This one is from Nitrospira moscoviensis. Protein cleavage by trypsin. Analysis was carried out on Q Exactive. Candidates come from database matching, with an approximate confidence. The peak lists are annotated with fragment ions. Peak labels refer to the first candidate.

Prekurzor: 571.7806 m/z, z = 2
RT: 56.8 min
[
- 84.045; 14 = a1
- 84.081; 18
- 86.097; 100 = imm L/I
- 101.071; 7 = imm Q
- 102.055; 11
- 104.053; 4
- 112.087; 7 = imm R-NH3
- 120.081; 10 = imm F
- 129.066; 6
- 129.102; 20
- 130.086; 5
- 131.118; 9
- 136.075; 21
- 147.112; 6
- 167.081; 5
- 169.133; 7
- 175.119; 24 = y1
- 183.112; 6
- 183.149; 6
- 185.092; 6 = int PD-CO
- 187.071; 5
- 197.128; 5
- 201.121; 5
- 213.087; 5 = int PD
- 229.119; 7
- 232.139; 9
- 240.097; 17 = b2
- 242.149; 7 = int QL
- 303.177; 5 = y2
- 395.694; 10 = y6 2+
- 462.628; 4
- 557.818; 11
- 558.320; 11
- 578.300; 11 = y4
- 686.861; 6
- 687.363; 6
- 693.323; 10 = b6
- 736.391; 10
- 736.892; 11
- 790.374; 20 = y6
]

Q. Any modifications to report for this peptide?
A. Yes, this peptide carries cyclisation to pyroglutamate on the N-terminus.

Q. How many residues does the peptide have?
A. It has 9 residues.

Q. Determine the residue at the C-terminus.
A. R, that is, arginine.

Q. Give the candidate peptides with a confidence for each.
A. [-17.0265]-QQLPDQFQR, probability 0.99

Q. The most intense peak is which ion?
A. That peak, m/z 86.097, is imm L/I: the immonium ion of leucine or isoleucine.

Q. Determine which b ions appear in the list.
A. b2 and b6.

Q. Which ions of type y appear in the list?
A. y1, y2, y4 and y6.

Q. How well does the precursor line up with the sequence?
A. Calculated m/z 571.7831 implies an error of -4.3 ppm.